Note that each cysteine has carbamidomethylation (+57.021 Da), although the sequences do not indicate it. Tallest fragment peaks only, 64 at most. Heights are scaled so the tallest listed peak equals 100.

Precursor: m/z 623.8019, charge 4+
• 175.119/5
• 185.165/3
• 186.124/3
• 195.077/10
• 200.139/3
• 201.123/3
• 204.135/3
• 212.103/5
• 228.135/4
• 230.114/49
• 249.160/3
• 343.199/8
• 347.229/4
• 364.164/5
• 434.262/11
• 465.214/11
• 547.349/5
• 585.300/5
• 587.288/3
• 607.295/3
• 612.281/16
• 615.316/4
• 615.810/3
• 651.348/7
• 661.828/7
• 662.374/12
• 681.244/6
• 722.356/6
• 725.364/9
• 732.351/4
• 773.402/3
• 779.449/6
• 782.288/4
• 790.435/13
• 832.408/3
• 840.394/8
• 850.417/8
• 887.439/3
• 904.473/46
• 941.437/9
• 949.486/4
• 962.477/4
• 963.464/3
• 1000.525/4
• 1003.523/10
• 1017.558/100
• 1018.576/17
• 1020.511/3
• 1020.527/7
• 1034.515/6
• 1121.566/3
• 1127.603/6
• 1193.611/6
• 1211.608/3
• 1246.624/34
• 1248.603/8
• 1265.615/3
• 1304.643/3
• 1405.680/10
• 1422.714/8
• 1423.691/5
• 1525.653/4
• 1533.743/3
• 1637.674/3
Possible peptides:
- EAIRDHQVATSGGTQTDLFTCGK: secure
Formula: C103H166N32O38S | Monoisotopic mass: 2491.1762 Da | Error: +0.9 ppm | Share of listed intensity explained: 24% | Backbone bonds with an ion: 16 of 22 | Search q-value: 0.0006 | Protein match: Transcription elongation factor (tcea1, Q7T3C1) | Precursor neutral mass: 2491.178 Da | Order not shown by the fragments: E1-D5, S11-G12, G22-K23
Annotated peaks:
• 175.119/5 = n/a
• 185.165/3 = n/a
• 186.124/3 = y2-H2O
• 195.077/10 = n/a
• 200.139/3 = n/a
• 201.123/3 = n/a
• 204.135/3 = y2
• 212.103/5 = n/a
• 228.135/4 = n/a
• 230.114/49 = n/a
• 249.160/3 = n/a
• 343.199/8 = n/a
• 347.229/4 = n/a
• 364.164/5 = y3
• 434.262/11 = n/a
• 465.214/11 = y4
• 547.349/5 = n/a
• 585.300/5 = b5
• 587.288/3 = n/a
• 607.295/3 = n/a
• 612.281/16 = y5
• 615.316/4 = n/a
• 615.810/3 = n/a
• 651.348/7 = n/a
• 661.828/7 = b13++
• 662.374/12 = n/a
• 681.244/6 = n/a
• 722.356/6 = b6
• 725.364/9 = y6
• 732.351/4 = n/a
• 773.402/3 = n/a
• 779.449/6 = n/a
• 782.288/4 = n/a
• 790.435/13 = n/a
• 832.408/3 = b7-H2O
• 840.394/8 = y7
• 850.417/8 = b7
• 887.439/3 = n/a
• 904.473/46 = n/a
• 941.437/9 = y8
• 949.486/4 = b8
• 962.477/4 = n/a
• 963.464/3 = n/a
• 1000.525/4 = n/a
• 1003.523/10 = n/a
• 1017.558/100 = n/a
• 1018.576/17 = n/a
• 1020.511/3 = n/a
• 1020.527/7 = b9
• 1034.515/6 = n/a
• 1121.566/3 = b10
• 1127.603/6 = n/a
• 1193.611/6 = n/a
• 1211.608/3 = n/a
• 1246.624/34 = n/a
• 1248.603/8 = b12-NH3
• 1265.615/3 = b12
• 1304.643/3 = b13-H2O
• 1405.680/10 = b14-H2O
• 1422.714/8 = n/a
• 1423.691/5 = b14
• 1525.653/4 = n/a
• 1533.743/3 = b15-H2O
• 1637.674/3 = n/a

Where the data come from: The sample material stems from Danio rerio. The sample: material: regenerating mandible tissue. Protease for the digest: trypsin. Spectrometer: Q Exactive HF. Multiply charged fragments may be listed at their singly charged m/z, since the data were charge-deconvoluted.